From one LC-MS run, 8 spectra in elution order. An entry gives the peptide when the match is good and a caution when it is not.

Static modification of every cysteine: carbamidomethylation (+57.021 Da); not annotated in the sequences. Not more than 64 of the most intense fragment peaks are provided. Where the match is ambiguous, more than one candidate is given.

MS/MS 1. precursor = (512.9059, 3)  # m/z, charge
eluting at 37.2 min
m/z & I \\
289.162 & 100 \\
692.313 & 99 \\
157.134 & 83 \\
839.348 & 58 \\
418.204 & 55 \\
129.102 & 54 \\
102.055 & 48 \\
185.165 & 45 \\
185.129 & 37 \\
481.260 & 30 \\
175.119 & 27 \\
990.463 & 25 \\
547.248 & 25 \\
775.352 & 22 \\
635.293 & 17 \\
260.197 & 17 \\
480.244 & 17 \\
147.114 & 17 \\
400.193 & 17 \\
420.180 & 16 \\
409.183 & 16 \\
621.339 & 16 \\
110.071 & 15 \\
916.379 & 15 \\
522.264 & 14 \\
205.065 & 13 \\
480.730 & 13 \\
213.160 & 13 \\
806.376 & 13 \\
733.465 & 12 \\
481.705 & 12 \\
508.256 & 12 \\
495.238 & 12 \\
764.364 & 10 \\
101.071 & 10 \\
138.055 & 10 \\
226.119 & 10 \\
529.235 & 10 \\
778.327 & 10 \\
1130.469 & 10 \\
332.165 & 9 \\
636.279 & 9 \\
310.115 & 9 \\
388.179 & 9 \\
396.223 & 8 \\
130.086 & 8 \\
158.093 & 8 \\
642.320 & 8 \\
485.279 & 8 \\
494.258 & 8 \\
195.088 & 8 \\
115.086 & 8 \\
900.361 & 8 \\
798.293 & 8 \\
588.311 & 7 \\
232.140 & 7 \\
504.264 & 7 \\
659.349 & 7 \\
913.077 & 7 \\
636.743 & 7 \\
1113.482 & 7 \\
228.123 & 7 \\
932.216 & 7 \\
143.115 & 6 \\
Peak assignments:
175.119 → y1+
232.140 → y2+
289.162 → y3+
418.204 → y4+
547.248 → y5+
916.379 → y9+
1130.469 → y11+
213.160 → b2+
522.264 → b5+
621.339 → b6+
990.463 → b10+
158.093 → y1-NH3+
400.193 → y4-H2O+
529.235 → y5-H2O+
798.293 → y8-NH3+
185.165 → a2+
310.115 → internal GHD
409.183 → internal VGHD
102.055 → immonium E
110.071 → immonium H
What it could be:
1. IVGHDVTN(-17.03)GNEEGGR | unlikely
2. IVGHDVTNGN(-17.03)EEGGR | unlikely
These differ only in where the modification sits.
Observed mass: 1535.696 Da

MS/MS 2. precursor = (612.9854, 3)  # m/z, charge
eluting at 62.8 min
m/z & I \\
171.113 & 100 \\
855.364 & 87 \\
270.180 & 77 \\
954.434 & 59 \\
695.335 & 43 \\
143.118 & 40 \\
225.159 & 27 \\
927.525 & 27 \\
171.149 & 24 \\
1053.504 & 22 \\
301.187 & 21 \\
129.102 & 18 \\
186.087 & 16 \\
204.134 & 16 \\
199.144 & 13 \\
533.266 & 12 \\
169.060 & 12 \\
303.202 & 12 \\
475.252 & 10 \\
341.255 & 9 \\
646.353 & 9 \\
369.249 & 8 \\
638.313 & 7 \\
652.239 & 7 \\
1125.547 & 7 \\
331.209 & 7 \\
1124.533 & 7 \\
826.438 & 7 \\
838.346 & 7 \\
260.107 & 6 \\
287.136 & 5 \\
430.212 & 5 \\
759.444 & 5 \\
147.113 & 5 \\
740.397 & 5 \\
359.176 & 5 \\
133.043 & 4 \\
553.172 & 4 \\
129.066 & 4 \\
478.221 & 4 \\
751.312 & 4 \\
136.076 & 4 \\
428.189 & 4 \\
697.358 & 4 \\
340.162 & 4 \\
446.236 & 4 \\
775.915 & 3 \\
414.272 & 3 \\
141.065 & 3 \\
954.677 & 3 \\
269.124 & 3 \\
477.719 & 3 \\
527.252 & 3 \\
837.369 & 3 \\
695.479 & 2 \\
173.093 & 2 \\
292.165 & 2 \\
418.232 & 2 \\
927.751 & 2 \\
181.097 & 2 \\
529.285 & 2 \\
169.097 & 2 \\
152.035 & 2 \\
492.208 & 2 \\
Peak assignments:
331.209 → y3+
446.236 → y4+
533.266 → y5+
646.353 → y6+
759.444 → y7+
927.525 → y9+
740.397 → y14++
775.915 → y15++
826.438 → y16++
186.087 → b2+
287.136 → b3+
169.060 → b2-NH3+
269.124 → b3-H2O+
340.162 → b4-H2O+
136.076 → immonium Y
What it could be:
1. GQTASSSYKPAILSN(+0.98)GVR | probable
Mods: deamidation on N15; Theoretical neutral mass: 1835.9377 Da; Observed mass: 1835.934 Da

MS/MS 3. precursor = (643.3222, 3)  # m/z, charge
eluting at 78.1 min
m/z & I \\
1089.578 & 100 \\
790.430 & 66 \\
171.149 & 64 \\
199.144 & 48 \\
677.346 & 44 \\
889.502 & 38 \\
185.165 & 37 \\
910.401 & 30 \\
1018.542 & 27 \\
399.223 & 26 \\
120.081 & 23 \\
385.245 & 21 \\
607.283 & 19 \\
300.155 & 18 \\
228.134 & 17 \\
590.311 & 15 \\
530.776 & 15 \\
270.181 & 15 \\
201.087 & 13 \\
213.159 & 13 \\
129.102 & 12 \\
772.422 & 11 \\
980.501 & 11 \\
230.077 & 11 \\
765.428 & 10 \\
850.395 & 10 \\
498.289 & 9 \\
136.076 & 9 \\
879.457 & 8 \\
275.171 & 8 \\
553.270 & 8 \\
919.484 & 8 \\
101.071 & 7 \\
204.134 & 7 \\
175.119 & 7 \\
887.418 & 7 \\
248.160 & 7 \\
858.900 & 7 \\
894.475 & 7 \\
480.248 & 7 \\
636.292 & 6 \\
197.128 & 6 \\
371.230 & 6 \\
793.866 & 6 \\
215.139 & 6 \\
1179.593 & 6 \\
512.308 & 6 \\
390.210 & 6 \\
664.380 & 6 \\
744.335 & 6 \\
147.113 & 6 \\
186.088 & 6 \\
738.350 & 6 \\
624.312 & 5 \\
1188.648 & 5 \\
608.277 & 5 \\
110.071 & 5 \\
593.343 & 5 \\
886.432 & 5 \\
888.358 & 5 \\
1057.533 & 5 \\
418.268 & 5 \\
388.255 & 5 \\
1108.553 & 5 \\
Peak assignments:
175.119 → y1+
390.210 → y4+
553.270 → y5+
624.312 → y6+
738.350 → y7+
910.401 → y9+
772.422 → b7+
919.484 → b8+
1018.542 → b9+
607.283 → y6-NH3+
120.081 → immonium F
136.076 → immonium Y
What it could be:
1. TKIDSINFVGN(+0.98)NAYSAGR | likely
2. TKIDSINFVGNN(+0.98)AYSAGR | unlikely
These differ only in where the modification sits.
Observed mass: 1926.945 Da

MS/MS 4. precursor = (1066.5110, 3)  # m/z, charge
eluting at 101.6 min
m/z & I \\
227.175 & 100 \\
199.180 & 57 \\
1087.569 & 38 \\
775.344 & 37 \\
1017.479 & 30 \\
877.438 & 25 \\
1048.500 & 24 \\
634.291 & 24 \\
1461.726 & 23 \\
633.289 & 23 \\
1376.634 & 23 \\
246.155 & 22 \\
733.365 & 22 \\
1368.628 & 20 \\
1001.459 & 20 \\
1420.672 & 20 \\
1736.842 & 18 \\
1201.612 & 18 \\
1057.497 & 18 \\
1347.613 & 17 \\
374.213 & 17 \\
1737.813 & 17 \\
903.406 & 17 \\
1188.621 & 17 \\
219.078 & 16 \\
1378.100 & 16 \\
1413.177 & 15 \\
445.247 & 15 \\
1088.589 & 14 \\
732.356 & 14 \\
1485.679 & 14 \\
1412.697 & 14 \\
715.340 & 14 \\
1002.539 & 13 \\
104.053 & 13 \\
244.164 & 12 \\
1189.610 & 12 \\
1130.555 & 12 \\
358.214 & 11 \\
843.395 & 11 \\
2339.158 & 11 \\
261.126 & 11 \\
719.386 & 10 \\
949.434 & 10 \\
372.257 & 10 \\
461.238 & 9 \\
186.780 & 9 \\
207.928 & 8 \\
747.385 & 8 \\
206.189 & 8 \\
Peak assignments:
244.164 → y2+
372.257 → y3+
719.386 → y6+
877.438 → y8+
1087.569 → y10+
1188.621 → y11+
1461.726 → y14+
1736.842 → y17+
1376.634 → y27++
1485.679 → y29++
227.175 → b2+
358.214 → b3+
445.247 → b4+
1347.613 → b13+
843.395 → b8-H2O+
1001.459 → b10-H2O+
199.180 → a2+
219.078 → internal MS
104.053 → immonium M
What it could be:
1. ILMSPM(+15.99)ATTGQEAIGSMGTDTPISAMSEKPK with an M+1 precursor | likely
2. ILMSPMATTGQEAIGSM(+15.99)GTDTPISAMSEKPK with an M+1 precursor | unlikely
3. ILM(+15.99)SPMATTGQEAIGSMGTDTPISAMSEKPK with an M+1 precursor | unlikely
These differ only in where the modification sits.
Observed mass: 3196.511 Da (M+1 peak)

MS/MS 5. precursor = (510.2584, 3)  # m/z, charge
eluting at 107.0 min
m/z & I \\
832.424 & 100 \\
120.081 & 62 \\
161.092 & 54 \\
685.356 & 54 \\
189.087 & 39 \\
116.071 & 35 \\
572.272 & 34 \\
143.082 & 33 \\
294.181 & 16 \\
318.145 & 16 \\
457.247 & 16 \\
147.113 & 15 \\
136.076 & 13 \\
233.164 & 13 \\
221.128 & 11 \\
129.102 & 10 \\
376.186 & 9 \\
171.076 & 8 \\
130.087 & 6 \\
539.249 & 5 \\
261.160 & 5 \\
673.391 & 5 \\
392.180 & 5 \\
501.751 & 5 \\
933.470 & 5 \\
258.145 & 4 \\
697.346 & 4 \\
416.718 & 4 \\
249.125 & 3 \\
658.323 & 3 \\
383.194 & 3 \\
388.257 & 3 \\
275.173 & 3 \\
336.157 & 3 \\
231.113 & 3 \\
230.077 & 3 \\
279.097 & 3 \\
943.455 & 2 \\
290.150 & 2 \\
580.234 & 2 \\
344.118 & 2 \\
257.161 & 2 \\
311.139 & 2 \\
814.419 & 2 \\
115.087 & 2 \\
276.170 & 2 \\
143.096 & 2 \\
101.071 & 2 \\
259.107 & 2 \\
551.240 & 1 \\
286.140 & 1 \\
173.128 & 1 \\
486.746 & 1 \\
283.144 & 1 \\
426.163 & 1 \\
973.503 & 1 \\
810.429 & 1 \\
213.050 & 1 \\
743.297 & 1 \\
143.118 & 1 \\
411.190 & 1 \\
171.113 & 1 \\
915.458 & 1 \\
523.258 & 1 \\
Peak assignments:
147.113 → y1+
275.173 → y2+
388.257 → y3+
697.346 → y6+
810.429 → y7+
973.503 → y8+
230.077 → b2+
344.118 → b3+
832.424 → b7+
129.102 → y1-H2O+
130.087 → y1-NH3+
257.161 → y2-H2O+
258.145 → y2-NH3+
213.050 → b2-NH3+
539.249 → b5-NH3+
814.419 → b7-H2O+
101.071 → immonium Q
136.076 → immonium Y
What it could be:
1. NDNIVYIGDLIQK + an aluminium ion in place of three protons (+23.958 Da) (site open) | probable
Observed mass: 1527.753 Da

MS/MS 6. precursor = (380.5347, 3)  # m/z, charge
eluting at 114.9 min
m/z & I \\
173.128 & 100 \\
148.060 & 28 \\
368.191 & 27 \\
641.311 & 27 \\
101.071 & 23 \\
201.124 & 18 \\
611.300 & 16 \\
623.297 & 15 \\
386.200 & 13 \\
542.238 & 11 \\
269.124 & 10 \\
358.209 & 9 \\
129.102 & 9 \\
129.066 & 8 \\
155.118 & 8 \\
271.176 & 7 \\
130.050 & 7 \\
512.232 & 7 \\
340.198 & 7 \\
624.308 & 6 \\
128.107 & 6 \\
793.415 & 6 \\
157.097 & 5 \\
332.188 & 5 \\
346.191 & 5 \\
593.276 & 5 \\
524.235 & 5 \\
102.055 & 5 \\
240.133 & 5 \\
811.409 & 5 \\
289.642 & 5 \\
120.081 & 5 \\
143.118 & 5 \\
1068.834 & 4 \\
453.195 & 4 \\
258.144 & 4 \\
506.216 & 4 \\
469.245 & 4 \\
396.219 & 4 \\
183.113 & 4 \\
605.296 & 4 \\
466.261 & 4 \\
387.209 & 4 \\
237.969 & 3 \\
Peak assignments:
542.238 → y5+
641.311 → y6+
811.409 → y8+
201.124 → b2+
258.144 → b3+
386.200 → b5+
453.195 → y4-H2O+
524.235 → y5-H2O+
623.297 → y6-H2O+
183.113 → b2-H2O+
240.133 → b3-H2O+
368.191 → b5-H2O+
173.128 → a2+
358.209 → a5+
101.071 → internal GA-CO
129.066 → internal GA
129.102 → internal VG-CO
157.097 → internal VG
What it could be:
1. TVGAGIVASIVE with an aluminium ion in place of three protons (+23.958 Da) (unlocalised) | probable
Observed mass: 1138.582 Da

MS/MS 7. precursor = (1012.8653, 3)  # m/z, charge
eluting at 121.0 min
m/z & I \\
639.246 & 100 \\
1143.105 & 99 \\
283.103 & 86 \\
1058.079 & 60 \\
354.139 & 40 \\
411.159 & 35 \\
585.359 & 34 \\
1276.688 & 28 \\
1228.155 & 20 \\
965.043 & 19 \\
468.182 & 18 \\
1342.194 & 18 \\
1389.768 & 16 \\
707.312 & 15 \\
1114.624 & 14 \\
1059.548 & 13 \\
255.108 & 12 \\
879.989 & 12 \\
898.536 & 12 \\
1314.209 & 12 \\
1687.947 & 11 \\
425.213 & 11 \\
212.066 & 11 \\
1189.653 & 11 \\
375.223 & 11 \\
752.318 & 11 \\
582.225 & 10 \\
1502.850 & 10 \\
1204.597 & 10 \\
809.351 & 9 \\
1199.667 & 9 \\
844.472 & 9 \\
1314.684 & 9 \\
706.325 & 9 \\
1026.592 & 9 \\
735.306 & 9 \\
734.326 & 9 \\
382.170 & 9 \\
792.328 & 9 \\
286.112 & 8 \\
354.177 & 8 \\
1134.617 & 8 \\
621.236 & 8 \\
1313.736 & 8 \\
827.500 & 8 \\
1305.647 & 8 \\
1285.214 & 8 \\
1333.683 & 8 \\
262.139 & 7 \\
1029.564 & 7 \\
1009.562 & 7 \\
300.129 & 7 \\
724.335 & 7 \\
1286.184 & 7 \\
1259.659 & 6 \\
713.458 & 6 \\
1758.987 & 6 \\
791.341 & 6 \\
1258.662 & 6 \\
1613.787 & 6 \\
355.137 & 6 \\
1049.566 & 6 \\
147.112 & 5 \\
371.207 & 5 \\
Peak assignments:
147.112 → y1+
262.139 → y2+
375.223 → y3+
585.359 → y5+
713.458 → y6+
827.500 → y7+
898.536 → y8+
1026.592 → y9+
1189.653 → y10+
1276.688 → y11+
1389.768 → y12+
1502.850 → y13+
1687.947 → y15+
844.472 → y15++
1758.987 → y16+
879.989 → y16++
965.043 → y18++
1029.564 → y19++
1058.079 → y20++
1114.624 → y21++
1199.667 → y23++
212.066 → b3+
283.103 → b4+
354.139 → b5+
411.159 → b6+
468.182 → b7+
582.225 → b8+
639.246 → b9+
809.351 → b11+
1009.562 → y9-NH3+
1259.659 → y11-NH3+
1049.566 → y20-NH3++
1134.617 → y22-NH3++
621.236 → b9-H2O+
734.326 → b10-H2O+
735.306 → b10-NH3+
791.341 → b11-H2O+
792.328 → b11-NH3+
255.108 → a4+
286.112 → internal GGNG
300.129 → internal AGGN
What it could be:
1. GN(-17.03)GAAGGNGIGLGEGLAGQLLSYQANKPILDK | likely
Observed mass: 3035.574 Da

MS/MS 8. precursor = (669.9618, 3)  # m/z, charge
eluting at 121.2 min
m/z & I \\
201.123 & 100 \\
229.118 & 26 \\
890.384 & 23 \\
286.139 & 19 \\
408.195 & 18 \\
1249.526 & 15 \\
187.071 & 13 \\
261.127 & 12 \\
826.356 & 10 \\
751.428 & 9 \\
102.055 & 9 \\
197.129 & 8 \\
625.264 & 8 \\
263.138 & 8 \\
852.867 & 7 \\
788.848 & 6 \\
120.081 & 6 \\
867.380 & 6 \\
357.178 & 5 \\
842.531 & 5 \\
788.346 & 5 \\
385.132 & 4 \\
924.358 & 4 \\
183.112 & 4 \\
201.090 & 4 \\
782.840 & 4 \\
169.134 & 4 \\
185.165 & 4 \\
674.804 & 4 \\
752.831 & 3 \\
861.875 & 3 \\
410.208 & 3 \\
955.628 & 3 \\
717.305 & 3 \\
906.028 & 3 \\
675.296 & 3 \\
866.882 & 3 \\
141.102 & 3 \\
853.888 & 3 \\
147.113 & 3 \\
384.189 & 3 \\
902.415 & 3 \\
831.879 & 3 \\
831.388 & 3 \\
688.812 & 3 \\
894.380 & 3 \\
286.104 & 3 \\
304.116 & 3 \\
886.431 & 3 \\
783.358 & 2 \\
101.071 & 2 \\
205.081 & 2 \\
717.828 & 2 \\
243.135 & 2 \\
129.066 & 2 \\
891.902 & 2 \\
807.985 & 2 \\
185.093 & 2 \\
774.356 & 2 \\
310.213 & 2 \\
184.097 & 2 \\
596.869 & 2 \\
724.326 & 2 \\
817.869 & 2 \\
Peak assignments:
205.081 → y2+
924.358 → y9+
1249.526 → y12+
229.118 → b2+
286.139 → b3+
357.178 → b4+
187.071 → y2-H2O+
201.123 → a2+
101.071 → internal GA-CO
129.066 → internal GA
169.134 → internal VP-CO
197.129 → internal VP
286.104 → internal SSE-H2O
304.116 → internal SSE
102.055 → immonium E
What it could be:
1. DLGASSEVPVEPALEEAAEG and a calcium ion in place of two protons (+37.947 Da), position not fixed by the fragments | possible
Observed mass: 2006.864 Da

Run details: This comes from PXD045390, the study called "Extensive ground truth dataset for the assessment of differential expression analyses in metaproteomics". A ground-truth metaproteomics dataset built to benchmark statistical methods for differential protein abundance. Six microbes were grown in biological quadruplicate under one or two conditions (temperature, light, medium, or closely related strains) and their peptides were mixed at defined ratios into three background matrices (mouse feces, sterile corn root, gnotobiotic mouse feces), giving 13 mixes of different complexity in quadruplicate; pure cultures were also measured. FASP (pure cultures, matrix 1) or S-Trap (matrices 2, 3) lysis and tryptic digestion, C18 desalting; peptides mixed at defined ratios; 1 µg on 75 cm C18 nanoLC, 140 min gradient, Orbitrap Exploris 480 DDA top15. The protease used was trypsin. For these measurements the instrument was Orbitrap Exploris 480 and fragmentation was done by HCD.